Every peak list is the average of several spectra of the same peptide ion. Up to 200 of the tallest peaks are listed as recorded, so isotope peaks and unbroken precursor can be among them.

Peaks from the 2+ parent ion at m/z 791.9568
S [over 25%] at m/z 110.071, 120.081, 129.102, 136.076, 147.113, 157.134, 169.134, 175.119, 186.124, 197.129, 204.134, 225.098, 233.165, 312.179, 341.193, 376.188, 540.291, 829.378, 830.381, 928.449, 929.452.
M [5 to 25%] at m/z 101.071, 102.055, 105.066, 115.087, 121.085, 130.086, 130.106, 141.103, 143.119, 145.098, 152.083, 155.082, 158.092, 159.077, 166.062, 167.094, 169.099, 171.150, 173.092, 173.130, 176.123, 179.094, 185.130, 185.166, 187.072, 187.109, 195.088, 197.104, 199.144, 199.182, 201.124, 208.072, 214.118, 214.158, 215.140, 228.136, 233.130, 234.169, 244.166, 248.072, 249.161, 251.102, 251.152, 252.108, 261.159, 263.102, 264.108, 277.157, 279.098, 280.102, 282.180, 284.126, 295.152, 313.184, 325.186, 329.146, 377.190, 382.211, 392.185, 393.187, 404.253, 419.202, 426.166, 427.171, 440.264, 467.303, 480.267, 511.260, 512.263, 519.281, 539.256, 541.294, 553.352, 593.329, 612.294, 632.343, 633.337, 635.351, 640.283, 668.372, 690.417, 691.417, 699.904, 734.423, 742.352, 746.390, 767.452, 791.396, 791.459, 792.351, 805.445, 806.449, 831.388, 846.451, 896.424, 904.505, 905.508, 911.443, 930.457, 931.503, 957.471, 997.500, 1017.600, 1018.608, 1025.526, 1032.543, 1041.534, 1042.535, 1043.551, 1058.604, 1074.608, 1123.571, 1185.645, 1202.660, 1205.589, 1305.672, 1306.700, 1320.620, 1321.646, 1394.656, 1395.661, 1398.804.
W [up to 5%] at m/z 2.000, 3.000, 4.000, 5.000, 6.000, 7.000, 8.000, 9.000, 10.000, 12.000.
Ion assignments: 147.113 [y1], 204.134 [y2], 341.193 [y3], 440.264 [y4], 553.352 [y5], 668.372 [y6], 767.452 [y7], 904.505 [y8], 1017.600 [y9], 1074.608 [y10], 1202.660 [y11], 1398.804 [y13], 699.904 [y13(2+)], 185.130 [b2], 282.180 [b3], 690.417 [b13(2+)], 129.102 [y1-H2O], 130.086 [y1-NH3], 186.124 [y2-H2O], 187.109 [y2-NH3], 1185.645 [y11-NH3], 593.329 [y11-NH3(2+)], 157.134 [a2], 325.186 [internal PVQ], 382.211 [internal PVQG], 101.071 [imm. Q], 110.071 [imm. H], 130.106 [y1-H2O isotope], 905.508 [y8 isotope], 1018.608 [y9 isotope]
Peptide: ALPVQGLHVDLVHGK
Assignment confidence: almost certain, 99%
PTMs: none
Chemical formula: C72H119N21O19
Bond coverage: 13 of 14
Organism: Escherichia coli
Residues whose order the peaks leave open: A1-L2

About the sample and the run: The sample analysed here came from Escherichia coli. Note that fragmentation was by HCD.